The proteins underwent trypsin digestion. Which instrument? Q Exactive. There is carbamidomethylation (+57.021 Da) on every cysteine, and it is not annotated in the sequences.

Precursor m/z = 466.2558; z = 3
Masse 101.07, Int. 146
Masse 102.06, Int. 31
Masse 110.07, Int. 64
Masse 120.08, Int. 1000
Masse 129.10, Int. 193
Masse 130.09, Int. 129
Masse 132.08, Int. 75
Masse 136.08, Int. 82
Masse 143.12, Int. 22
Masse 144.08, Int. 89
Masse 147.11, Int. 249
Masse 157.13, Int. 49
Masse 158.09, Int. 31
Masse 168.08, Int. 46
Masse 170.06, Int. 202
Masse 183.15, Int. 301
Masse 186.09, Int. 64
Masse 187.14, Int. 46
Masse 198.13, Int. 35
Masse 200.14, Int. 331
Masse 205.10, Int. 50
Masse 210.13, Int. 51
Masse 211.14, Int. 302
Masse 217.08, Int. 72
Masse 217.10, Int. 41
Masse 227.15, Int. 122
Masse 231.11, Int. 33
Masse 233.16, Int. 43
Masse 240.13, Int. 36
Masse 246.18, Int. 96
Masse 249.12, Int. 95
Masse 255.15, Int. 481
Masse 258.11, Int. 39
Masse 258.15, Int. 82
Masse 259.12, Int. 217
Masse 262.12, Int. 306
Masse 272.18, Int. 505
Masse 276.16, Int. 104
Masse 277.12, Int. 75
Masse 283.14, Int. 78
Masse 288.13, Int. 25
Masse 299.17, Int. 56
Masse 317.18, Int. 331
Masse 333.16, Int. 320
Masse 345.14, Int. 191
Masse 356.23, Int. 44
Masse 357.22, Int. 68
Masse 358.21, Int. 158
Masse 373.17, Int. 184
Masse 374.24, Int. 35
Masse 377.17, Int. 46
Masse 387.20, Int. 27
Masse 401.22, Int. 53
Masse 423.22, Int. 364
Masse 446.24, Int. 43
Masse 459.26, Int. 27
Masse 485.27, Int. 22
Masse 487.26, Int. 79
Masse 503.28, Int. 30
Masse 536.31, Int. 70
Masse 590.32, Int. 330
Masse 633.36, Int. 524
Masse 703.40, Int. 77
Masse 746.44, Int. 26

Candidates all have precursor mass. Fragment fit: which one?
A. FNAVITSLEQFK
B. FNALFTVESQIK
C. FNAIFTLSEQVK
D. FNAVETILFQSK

(C)

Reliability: 0.99
Assignments: {"101.07": "imm. Q", "102.06": "imm. E", "120.08": "imm. F", "129.10": "y1-H2O", "130.09": "y1-NH3", "147.11": "y1", "246.18": "y2", "262.12": "b2", "299.17": "internal NAI", "333.16": "b3", "345.14": "internal SEQ", "356.23": "y3-H2O", "357.22": "y3-NH3", "374.24": "y3", "446.24": "b4", "485.27": "y4-H2O", "503.28": "y4", "590.32": "y5", "703.40": "y6"}
Likely also present: WLPIFEK (2+), giving y2 276.16, y3 423.22, y4 536.31, y5 633.36, y6 746.44